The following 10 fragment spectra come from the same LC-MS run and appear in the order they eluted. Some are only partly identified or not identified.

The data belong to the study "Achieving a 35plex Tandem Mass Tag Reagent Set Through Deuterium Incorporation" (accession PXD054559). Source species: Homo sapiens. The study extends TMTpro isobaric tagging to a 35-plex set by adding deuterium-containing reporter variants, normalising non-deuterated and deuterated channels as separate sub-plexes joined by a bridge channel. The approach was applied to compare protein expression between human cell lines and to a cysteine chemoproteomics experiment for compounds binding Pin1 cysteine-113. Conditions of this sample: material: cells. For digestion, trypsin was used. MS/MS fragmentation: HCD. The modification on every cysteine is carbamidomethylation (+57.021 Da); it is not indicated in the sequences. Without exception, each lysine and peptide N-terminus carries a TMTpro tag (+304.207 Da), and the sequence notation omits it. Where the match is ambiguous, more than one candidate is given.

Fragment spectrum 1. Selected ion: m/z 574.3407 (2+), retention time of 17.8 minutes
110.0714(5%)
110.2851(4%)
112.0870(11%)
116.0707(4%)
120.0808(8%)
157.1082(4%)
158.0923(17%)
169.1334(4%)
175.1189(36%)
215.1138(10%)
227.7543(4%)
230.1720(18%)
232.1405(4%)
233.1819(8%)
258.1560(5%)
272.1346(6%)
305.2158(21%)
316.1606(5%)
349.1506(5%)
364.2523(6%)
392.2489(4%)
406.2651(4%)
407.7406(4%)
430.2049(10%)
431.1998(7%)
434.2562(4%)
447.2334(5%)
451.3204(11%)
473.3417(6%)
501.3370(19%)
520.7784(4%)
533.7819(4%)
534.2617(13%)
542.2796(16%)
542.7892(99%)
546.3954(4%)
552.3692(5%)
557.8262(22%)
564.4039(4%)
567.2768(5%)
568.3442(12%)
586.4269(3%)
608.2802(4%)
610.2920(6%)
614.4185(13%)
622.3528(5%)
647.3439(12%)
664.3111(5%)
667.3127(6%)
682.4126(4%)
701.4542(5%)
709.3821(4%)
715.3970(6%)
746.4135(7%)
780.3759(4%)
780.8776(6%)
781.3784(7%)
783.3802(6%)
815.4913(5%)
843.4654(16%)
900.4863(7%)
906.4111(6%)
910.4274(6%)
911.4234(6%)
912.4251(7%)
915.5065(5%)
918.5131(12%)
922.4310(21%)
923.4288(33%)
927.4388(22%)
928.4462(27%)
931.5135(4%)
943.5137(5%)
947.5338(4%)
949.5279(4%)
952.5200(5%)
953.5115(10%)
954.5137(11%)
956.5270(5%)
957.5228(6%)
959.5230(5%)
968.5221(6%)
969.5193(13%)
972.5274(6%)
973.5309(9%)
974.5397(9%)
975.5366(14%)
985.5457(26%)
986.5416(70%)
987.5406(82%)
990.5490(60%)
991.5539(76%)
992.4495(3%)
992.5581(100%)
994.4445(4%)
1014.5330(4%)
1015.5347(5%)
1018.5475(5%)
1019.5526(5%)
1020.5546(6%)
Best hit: PVLSGGTGR
ID confidence: fairly high, 90%
Alternative assignments: nothing close
Ions assigned: imm R-NH3 = 112.09, y1-H2O = 157.11, y1-NH3 = 158.09, y1 = 175.12, y2-NH3 = 215.11, y2 = 232.14, whole tag = 305.22, y3-NH3 = 316.16, y5-NH3 = 430.20, y5 = 447.23, a2 = 473.34, b2 = 501.34, y6 = 534.26, a3 = 586.43, b3 = 614.42, y7 = 647.34, b4 = 701.45, y8 = 746.41, b6 = 815.49

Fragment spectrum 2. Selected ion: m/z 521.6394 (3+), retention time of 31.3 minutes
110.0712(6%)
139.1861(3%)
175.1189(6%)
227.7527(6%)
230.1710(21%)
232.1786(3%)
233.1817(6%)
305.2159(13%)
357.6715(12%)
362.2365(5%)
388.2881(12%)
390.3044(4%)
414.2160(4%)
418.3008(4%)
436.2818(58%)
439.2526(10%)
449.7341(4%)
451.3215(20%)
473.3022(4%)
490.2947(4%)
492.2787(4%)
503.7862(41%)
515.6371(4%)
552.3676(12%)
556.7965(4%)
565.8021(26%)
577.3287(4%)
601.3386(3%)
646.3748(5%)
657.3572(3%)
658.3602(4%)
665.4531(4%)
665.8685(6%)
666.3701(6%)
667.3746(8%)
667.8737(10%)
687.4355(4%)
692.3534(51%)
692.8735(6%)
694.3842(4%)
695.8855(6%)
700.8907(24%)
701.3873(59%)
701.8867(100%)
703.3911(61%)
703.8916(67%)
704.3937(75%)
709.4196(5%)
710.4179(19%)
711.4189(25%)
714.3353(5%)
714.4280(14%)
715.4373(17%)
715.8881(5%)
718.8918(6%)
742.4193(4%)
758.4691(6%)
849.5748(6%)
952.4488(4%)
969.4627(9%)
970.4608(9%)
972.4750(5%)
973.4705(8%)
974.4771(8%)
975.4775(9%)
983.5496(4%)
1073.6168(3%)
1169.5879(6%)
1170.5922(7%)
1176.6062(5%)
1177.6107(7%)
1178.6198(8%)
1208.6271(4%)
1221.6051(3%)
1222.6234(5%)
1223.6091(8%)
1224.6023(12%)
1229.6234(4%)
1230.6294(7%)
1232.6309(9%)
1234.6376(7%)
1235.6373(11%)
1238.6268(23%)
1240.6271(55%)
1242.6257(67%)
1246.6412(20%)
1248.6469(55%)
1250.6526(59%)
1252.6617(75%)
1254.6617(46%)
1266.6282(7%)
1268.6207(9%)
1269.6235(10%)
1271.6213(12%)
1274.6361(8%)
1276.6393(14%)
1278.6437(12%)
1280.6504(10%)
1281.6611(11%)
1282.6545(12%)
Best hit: GQSDIAITK and a sodium ion in place of a proton (+21.982 Da), position not fixed by the fragments
ID confidence: low, 40%
Alternative assignments: another sequence or form [low, 60%]
Ions assigned: whole tag = 305.22, b1 = 362.24, y1 = 451.32, b2 = 490.29, precursor-H2O 3+ = 515.64, y2 = 552.37, b3 = 577.33, y8 2+ = 601.34, y3 = 665.45, b4 = 714.34, y5 = 849.57, y7 = 1073.62

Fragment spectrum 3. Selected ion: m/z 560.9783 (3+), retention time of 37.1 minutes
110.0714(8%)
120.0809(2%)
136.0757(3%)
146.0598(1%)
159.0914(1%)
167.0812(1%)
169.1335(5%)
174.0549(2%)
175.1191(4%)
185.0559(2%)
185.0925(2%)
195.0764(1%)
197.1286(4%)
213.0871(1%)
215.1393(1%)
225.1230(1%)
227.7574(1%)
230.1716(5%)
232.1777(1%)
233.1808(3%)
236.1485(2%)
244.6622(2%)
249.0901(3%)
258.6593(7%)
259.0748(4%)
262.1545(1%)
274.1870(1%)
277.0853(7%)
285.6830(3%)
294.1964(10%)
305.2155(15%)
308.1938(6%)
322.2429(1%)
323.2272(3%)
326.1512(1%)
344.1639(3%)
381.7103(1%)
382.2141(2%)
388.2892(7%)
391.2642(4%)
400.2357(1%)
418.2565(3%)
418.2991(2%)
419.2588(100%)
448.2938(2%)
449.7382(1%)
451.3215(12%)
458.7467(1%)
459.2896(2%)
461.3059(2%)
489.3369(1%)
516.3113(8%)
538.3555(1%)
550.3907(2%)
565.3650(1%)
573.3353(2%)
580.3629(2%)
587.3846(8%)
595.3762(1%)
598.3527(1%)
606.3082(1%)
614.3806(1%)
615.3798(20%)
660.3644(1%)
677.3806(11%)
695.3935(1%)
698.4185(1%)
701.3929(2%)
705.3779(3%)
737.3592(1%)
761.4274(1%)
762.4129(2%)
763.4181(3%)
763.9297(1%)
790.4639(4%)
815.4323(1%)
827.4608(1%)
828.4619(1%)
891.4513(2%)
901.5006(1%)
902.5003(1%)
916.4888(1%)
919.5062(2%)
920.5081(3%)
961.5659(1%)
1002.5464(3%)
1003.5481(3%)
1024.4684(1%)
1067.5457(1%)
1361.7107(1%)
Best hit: NPVM[Oxidation]ELN[Ammonia-loss]EK
ID confidence: medium, 75%
Alternative assignments: another sequence or form [very low, 25%]
Ions assigned: internal-PV-CO = 169.13, internal-PV = 197.13, internal-M[Oxidation]E-CO = 249.09, internal-M[Oxidation]E-H2O = 259.07, internal-M[Oxidation]E = 277.09, whole tag = 305.22, internal-PVM[Oxidation] = 344.16, a1 = 391.26, b1 = 419.26, y1 = 451.32, b2 = 516.31, y2 = 580.36, a3 = 587.38, b3-NH3 = 598.35, b3 = 615.38, y3 = 677.38, b4-CH4SO = 698.42, b4 = 762.41, y4 = 790.46, b5-CH4SO = 827.46, b5 = 891.45, y5-H2O = 901.50, y5 = 919.51, y6-CH4SO = 1002.55, y6-CH4SO isotope = 1003.55

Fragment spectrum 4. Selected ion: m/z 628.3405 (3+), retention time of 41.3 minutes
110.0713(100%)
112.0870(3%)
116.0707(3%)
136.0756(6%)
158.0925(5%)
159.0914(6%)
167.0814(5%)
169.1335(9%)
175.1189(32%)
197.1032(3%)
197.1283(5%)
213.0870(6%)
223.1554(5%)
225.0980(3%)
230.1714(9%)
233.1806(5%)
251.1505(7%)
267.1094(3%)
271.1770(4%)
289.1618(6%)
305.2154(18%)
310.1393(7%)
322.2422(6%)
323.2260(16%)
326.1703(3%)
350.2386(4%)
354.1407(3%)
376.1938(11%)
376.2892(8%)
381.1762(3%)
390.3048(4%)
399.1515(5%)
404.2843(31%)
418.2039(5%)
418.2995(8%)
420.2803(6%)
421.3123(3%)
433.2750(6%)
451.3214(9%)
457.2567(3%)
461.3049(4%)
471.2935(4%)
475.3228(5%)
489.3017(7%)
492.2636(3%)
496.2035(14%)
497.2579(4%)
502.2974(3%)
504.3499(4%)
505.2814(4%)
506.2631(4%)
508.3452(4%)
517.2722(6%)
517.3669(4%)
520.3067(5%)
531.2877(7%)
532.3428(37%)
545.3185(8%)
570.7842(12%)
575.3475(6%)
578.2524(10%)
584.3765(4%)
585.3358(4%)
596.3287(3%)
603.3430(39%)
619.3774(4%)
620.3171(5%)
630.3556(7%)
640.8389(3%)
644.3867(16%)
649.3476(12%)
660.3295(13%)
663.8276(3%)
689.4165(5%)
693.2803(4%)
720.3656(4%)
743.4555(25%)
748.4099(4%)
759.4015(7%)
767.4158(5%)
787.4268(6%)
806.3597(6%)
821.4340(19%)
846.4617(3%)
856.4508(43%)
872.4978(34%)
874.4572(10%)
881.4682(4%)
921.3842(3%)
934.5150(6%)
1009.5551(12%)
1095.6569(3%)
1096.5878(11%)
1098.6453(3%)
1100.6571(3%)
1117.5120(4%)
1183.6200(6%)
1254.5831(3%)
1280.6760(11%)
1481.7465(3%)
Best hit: PSNPSSHEVVAWIR
ID confidence: high, 99%
Alternative assignments: nothing close
Ions assigned: imm H = 110.07, imm R-NH3 = 112.09, y1-NH3 = 158.09, imm W = 159.09, y1 = 175.12, internal-SH-CO = 197.10, internal-SH = 225.10, internal-HE = 267.11, y2-NH3 = 271.18, whole tag = 305.22, internal-SHE = 354.14, y3-NH3 = 457.26, a2 = 461.30, b2 = 489.30, b7-H2O 2+ = 497.26, y8 2+ = 505.28, b7 2+ = 506.26, y4 = 545.32, b8 2+ = 570.78, a3 = 575.35, b3-H2O = 585.34, b3 = 603.34, b9 2+ = 620.32, y11 2+ = 640.84, y5 = 644.39, y6 = 743.46, b5 = 787.43, a6 = 846.46, b6-H2O = 856.45, y7 = 872.50, b6 = 874.46, y8 = 1009.56, y9 = 1096.59, y10 = 1183.62, y11 = 1280.68, y13 = 1481.75

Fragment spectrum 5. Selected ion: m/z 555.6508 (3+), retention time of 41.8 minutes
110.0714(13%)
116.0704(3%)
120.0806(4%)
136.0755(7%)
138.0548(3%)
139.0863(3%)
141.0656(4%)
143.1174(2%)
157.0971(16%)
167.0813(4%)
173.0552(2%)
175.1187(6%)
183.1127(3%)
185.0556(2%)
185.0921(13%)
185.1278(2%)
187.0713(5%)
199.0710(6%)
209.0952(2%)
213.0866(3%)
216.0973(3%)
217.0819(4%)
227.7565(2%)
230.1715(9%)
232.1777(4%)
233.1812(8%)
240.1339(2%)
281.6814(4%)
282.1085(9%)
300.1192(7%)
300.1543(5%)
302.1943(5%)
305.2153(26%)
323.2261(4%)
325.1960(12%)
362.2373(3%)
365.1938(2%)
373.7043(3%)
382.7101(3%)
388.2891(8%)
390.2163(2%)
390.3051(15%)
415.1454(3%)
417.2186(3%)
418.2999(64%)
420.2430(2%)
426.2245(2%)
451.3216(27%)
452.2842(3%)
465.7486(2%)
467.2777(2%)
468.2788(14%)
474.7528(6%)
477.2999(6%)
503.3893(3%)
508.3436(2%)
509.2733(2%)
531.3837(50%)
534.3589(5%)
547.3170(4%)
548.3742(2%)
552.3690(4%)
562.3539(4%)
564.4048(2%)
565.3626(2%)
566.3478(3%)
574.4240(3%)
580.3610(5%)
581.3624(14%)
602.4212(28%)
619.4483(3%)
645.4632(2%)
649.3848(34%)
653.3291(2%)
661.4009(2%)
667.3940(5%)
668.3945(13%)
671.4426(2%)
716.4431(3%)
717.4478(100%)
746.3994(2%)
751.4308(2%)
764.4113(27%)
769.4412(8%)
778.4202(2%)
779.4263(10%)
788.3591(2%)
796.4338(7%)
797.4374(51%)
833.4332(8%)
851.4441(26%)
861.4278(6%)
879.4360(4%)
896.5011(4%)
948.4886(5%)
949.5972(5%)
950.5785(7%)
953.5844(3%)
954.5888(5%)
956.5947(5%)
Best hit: no peptide assigned

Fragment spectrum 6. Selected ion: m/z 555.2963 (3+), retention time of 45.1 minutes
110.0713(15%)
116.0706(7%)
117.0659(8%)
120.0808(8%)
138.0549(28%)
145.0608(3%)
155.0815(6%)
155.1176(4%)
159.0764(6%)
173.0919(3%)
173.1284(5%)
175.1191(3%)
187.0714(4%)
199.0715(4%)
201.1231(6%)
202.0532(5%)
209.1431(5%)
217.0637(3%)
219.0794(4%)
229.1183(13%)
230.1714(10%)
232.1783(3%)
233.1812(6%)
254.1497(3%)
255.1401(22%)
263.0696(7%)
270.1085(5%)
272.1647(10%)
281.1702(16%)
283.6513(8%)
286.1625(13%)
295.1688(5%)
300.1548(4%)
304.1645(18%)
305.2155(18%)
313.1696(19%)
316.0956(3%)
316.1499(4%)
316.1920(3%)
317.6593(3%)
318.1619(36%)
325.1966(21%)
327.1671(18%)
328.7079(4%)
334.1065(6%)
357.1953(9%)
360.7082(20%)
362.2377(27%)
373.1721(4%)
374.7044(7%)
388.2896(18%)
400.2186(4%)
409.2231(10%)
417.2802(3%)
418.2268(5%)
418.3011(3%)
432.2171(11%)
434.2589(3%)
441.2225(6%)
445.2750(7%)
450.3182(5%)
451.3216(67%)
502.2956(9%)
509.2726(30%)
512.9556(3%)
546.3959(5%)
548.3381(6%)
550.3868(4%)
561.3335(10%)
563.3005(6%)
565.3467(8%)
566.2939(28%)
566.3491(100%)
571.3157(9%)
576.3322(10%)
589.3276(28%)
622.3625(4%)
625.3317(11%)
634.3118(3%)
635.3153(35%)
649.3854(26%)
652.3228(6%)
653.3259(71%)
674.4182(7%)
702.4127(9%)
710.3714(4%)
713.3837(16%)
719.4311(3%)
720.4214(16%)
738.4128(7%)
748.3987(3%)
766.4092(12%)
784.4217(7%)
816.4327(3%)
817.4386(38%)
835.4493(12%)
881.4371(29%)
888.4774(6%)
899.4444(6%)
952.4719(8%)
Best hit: GM[Oxidation]GSLDAMEK at M+1
ID confidence: high, 99%
Alternative assignments: nothing close
Ions assigned: internal-LDA = 300.15, whole tag = 305.22, internal-SLD = 316.15, b1 = 362.24, internal-GSLD = 373.17, b2-CH4SO = 445.28, y1 = 451.32, b3-CH4SO = 502.30, b2 = 509.27, b3 = 566.29, b4-CH4SO = 589.33, a4 = 625.33, b4-H2O = 635.32, b4 = 653.33, b5-CH4SO = 702.41, a5 = 738.41, b5-H2O = 748.40, b5 = 766.41, b6-CH4SO = 817.44, b6 = 881.44, b7-CH4SO = 888.48, b7 = 952.47

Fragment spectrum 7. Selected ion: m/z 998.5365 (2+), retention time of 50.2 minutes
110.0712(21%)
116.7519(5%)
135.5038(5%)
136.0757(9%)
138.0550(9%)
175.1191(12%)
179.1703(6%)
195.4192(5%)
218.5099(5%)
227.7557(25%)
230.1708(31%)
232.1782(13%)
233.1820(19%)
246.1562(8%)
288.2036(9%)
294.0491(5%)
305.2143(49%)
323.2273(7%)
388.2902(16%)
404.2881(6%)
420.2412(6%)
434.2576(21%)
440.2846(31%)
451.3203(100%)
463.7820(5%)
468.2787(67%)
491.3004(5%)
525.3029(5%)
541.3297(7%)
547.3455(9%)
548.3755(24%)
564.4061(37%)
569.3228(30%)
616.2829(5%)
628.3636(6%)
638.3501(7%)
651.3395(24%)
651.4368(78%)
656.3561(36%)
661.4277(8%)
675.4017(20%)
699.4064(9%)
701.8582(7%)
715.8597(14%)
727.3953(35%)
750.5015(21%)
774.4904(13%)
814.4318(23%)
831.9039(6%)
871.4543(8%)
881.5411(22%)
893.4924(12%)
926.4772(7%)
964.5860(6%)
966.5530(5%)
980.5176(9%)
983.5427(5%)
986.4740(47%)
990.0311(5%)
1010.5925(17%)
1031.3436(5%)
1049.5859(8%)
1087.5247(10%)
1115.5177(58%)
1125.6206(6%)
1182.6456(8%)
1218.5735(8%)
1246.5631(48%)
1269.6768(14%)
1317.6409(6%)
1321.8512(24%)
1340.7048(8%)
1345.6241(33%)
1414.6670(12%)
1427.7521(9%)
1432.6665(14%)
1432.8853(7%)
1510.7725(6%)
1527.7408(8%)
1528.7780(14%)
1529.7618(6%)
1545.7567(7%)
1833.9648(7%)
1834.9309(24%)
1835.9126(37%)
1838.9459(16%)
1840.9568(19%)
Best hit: YTSASGDEMVSLK
ID confidence: high, 99%
Alternative assignments: nothing close
Ions assigned: imm Y = 136.08, whole tag = 305.21, a1 = 440.28, y1 = 451.32, b1 = 468.28, a2 = 541.33, y2 = 564.41, b2 = 569.32, a3 = 628.36, b3-H2O = 638.35, y3 = 651.44, b3 = 656.36, b4 = 727.40, y4 = 750.50, b5 = 814.43, b6 = 871.45, y5 = 881.54, b7 = 986.47, precursor-NH3 2+ = 990.03, y6 = 1010.59, a8 = 1087.52, b8 = 1115.52, y7 = 1125.62, y8 = 1182.65, b9 = 1246.56, y9 = 1269.68, a10 = 1317.64, y10 = 1340.70, b10 = 1345.62, b11-H2O = 1414.67, y11 = 1427.75, b11 = 1432.67, y12-H2O = 1510.77, b12-H2O = 1527.74, y12 = 1528.78, b12 = 1545.76

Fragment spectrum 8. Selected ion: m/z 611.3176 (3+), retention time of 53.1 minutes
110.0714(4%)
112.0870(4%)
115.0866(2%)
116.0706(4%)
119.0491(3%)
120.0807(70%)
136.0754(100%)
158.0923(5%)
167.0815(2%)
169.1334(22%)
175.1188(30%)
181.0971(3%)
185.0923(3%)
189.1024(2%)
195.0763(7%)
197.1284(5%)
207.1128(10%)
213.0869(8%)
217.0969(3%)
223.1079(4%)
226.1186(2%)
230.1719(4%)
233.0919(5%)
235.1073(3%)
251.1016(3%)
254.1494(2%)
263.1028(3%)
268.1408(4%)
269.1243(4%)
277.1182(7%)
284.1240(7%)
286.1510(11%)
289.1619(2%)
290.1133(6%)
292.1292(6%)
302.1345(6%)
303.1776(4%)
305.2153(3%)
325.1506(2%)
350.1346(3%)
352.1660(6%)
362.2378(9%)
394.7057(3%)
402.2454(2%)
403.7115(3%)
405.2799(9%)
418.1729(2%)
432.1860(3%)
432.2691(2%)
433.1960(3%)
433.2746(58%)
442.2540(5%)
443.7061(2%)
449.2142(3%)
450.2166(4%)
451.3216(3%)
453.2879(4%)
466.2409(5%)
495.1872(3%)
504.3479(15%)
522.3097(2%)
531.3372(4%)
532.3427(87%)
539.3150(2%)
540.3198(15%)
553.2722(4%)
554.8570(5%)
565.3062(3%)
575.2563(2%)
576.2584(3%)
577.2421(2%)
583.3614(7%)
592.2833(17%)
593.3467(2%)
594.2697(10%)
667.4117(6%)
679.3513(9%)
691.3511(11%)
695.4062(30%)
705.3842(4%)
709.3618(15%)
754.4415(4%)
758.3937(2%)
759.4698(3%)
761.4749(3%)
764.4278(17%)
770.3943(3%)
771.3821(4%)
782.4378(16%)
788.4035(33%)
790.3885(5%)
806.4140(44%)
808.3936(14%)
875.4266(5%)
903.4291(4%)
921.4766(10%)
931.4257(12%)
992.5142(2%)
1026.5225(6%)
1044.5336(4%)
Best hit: GAVYSFDPVGS[Dehydrated]YQR
ID confidence: medium, 65%
Alternative assignments: another sequence or form [very low, 35%]
Ions assigned: imm R-NH3 = 112.09, imm F = 120.08, imm Y = 136.08, y1-NH3 = 158.09, internal-PV-CO = 169.13, y1 = 175.12, internal-DP-CO = 185.09, internal-PV = 197.13, internal-SF-CO = 207.11, internal-DP = 213.09, internal-SF-H2O = 217.10, internal-YS-CO = 223.11, internal-VGS[Dehydrated] = 226.12, internal-S[Dehydrated]Y = 233.09, internal-SF = 235.11, internal-YS = 251.10, internal-PVG = 254.15, internal-FD = 263.10, y2-NH3 = 286.15, internal-GS[Dehydrated]Y = 290.11, internal-YQ = 292.13, y2 = 303.18, whole tag = 305.22, internal-SFD = 350.13, b1 = 362.24, y7 2+ = 394.71, a2 = 405.28, internal-GS[Dehydrated]YQ = 418.17, b2 = 433.27, y8-NH3 2+ = 443.71, y3-NH3 = 449.21, y3 = 466.24, a3 = 504.35, b3 = 532.34, y5-NH3 = 575.26, y5 = 592.28, a4 = 667.41, y6 = 691.35, b4 = 695.41, a5 = 754.44, b5-H2O = 764.43, y7-H2O = 770.39, y7-NH3 = 771.38, b5 = 782.44, y7 = 788.40, y8 = 903.43, b7-H2O = 1026.52, b7 = 1044.53

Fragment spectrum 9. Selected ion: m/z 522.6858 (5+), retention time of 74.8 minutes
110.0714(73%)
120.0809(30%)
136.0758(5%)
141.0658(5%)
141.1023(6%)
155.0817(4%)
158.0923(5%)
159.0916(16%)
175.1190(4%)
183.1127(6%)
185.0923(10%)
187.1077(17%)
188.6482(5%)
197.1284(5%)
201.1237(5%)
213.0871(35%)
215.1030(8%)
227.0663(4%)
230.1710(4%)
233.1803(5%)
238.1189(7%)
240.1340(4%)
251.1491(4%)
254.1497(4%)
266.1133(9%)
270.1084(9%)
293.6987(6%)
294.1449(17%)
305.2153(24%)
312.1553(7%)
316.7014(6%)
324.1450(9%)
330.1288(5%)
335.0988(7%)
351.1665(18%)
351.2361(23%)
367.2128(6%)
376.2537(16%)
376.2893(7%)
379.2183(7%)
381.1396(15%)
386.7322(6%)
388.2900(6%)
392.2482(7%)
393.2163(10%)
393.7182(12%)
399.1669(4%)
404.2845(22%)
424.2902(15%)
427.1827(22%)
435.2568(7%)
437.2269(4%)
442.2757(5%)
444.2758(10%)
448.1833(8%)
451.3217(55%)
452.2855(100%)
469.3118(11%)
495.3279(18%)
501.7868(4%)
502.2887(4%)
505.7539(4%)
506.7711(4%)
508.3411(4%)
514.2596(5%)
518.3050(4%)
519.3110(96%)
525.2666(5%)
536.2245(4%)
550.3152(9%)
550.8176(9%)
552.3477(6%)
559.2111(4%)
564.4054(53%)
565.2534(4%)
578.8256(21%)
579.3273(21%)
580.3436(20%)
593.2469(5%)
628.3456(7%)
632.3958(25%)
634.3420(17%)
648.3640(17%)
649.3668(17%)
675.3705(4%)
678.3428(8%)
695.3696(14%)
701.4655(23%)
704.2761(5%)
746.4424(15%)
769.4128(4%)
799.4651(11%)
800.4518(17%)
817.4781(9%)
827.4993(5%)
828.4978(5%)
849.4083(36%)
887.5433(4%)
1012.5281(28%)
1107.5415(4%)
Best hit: no peptide assigned

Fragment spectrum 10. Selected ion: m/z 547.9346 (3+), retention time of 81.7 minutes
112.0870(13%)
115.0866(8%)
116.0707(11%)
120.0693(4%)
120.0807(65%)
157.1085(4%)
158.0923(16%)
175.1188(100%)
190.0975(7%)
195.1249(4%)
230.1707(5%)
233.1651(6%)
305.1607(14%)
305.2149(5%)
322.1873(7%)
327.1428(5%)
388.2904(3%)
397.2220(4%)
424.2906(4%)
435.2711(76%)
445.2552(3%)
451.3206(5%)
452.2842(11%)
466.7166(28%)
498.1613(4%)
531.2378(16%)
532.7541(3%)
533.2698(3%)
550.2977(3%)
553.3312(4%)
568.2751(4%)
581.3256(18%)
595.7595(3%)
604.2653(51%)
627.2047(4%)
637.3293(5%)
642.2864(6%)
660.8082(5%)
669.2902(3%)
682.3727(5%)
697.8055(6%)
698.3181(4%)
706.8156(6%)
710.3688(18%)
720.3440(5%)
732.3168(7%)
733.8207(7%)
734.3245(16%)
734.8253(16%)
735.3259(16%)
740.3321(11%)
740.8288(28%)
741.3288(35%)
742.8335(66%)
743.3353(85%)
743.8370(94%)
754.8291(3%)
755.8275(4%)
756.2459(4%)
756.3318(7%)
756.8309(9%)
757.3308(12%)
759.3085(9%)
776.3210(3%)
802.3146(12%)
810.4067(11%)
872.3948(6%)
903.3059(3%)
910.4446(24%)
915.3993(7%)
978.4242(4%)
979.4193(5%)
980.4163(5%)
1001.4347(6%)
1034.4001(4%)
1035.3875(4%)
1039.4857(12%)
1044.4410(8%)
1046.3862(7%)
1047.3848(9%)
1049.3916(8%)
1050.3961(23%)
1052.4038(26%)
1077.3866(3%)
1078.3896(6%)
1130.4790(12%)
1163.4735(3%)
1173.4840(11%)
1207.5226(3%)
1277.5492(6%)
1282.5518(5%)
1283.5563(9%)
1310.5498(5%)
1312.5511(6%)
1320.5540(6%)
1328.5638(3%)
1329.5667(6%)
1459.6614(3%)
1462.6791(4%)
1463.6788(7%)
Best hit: FEELCSDLFR with a sodium ion in place of a proton (+21.982 Da) (unlocalised)
ID confidence: fairly high, 90%
Alternative assignments: nothing close
Ions assigned: imm R-NH3 = 112.09, imm F = 120.08, y1-H2O = 157.11, y1-NH3 = 158.09, y1 = 175.12, y2-NH3 = 305.16, whole tag = 305.21, y2 = 322.19, a1 = 424.29, y3 = 435.27, b1 = 452.28, y8 2+ = 531.24, y4-NH3 = 533.27, y4 = 550.30, a2 = 553.33, b2 = 581.33, y9 2+ = 595.76, y5 = 637.33, y7 = 910.44, y8-NH3 = 1044.44, y9-NH3 = 1173.48, b7 = 1207.52